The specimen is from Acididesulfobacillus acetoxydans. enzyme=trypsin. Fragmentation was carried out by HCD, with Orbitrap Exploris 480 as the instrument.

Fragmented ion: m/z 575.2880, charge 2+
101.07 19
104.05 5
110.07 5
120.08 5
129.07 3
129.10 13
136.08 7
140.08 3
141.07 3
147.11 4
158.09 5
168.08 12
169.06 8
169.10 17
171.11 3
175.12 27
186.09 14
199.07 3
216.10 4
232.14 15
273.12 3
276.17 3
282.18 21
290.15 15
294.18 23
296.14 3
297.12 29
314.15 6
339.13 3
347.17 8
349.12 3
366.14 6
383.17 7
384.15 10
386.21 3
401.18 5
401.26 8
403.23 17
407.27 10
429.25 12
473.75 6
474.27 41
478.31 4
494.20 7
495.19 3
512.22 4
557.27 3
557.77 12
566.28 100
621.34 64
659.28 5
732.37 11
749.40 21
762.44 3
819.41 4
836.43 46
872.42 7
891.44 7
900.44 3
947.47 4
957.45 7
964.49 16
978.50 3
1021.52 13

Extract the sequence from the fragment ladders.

A neutral mass of 1148.561 Da follows from the precursor at m/z 575.2880 with charge 2+.

Reading the y ions from the C-terminus, with water plus a proton (19.018) as the start:
y1 175.12: +156.10 = R
y2 290.15: +115.03 = D
y3 403.23: +113.08 = L/I
y4 474.27: +71.04 = A
y5 621.34: +147.07 = F
y6 749.40: +128.06 = Q
y7 836.43: +87.03 = S
y8 964.49: +128.06 = Q
y9 1021.52: +57.03 = G
Going from the last y ion to the whole peptide (MH+): 128.05 = Q

The b ladder begins at 1.007 (a proton) and is read from the N-terminus:
b2 186.09: +185.08 = a gap (could be A + N, or G + Q, in either order)
b3 314.15: +128.06 = Q
b4 401.18: +87.03 = S

QGQSQFALDR is the matched peptide, and its calculated mass is 1148.557 Da. The steps do not tell L from I, so the letters chosen there are not shown by the ladders.

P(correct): 0.99
Fragment annotation:
ion	m/z
p-H2O++	566.28
y5+	621.34
y7+	836.43
y4+	474.27
b3-NH3+	297.12
y1+	175.12
y6+	749.40
a1+	101.07
y3+	403.23
y8+	964.49
y2+	290.15
b2+	186.09
y9+	1021.52
b2-H2O+	168.08
y6-NH3+	732.37
b4-NH3+	384.15
b2-NH3+	169.06
b4-H2O+	383.17
b9-H2O+	957.45
b3+	314.15
y8-H2O++	473.75
b6-NH3+	659.28
b4+	401.18
a2+	158.09
Imm-F	120.08
y8-NH3+	947.47
b5-NH3+	512.22
int(QS)	216.10
y2-NH3+	273.12
b3-H2O+	296.14
y3-NH3+	386.21